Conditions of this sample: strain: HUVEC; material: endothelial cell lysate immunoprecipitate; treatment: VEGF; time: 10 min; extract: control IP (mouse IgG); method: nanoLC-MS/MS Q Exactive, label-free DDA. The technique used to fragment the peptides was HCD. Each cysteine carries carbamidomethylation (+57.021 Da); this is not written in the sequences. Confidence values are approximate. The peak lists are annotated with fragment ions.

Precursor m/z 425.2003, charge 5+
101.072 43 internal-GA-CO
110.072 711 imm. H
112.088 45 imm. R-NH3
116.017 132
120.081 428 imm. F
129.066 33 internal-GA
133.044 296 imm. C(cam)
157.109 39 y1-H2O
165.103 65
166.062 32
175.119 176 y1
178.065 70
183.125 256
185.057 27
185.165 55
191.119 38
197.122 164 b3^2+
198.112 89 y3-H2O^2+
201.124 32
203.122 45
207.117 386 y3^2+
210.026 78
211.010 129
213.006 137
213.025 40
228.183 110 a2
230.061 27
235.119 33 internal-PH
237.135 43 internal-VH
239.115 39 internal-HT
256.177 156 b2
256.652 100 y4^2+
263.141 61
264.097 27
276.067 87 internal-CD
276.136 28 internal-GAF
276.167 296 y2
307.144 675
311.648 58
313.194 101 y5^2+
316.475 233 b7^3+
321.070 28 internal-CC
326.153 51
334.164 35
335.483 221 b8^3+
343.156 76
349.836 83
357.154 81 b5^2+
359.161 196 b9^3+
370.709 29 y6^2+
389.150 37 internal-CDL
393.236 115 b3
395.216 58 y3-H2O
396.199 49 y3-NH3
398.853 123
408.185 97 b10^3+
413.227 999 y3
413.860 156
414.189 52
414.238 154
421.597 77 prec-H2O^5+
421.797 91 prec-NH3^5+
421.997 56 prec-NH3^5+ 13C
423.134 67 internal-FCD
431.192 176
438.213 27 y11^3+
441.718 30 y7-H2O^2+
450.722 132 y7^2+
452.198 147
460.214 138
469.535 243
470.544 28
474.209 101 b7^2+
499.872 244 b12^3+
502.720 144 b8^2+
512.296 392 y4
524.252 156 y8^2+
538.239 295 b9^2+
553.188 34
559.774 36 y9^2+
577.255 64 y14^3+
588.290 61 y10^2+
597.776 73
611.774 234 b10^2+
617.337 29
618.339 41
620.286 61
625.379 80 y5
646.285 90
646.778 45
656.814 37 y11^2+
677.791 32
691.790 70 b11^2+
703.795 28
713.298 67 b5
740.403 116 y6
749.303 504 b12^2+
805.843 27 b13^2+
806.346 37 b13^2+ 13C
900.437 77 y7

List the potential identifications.
RVHCCPHGAFCDLVHTR
How sure: 0.99

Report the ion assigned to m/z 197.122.
The signal at m/z 197.122 corresponds to b3^2+, namely the first 3 residues (RVH), charge 2+.

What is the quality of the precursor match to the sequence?
m/z calculated: 425.1986. Resulting error: +3.9 ppm.